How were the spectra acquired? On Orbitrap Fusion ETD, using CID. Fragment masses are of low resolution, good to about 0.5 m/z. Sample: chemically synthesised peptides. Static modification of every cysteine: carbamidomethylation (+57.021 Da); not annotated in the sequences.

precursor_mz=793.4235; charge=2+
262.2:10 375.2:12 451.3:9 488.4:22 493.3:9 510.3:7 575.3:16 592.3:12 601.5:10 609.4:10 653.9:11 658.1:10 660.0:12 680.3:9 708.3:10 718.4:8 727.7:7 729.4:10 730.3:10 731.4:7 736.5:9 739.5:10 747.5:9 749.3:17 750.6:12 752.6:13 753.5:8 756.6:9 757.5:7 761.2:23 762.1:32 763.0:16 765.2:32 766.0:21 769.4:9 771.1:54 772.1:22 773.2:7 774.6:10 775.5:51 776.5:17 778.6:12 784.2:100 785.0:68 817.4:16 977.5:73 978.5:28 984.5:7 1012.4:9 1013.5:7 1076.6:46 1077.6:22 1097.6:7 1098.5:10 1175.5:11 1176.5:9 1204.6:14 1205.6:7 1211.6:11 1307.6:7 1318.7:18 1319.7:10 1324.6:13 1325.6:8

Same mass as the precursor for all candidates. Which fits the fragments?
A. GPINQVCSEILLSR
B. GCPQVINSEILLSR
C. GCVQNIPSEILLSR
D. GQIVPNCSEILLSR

A; GPINQVCSEILLSR. Looking at matched b and y ions, we get 18 for A, 11 for B, 11 for C and 13 for D.

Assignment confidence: very high, 99%
What each peak is:
* 262.2 = y(2)
* 375.2 = y(3)
* 488.4 = y(4)
* 493.3 = b(5)-NH3
* 510.3 = b(5)
* 592.3 = b(6)-NH3
* 601.5 = y(5)
* 609.4 = b(6)
* 660.0 = y(11)++
* 730.3 = y(6)
* 765.2 = y(13)++
* 769.4 = b(7)
* 784.2 = precursor-H2O++
* 817.4 = y(7)
* 977.5 = y(8)
* 978.5 = y(8) 13C
* 1076.6 = y(9)
* 1077.6 = y(9) 13C
* 1098.5 = b(10)
* 1204.6 = y(10)
* 1205.6 = y(10) 13C
* 1211.6 = b(11)
* 1307.6 = b(12)-NH3
* 1318.7 = y(11)
* 1319.7 = y(11) 13C
* 1324.6 = b(12)
* 1325.6 = b(12) 13C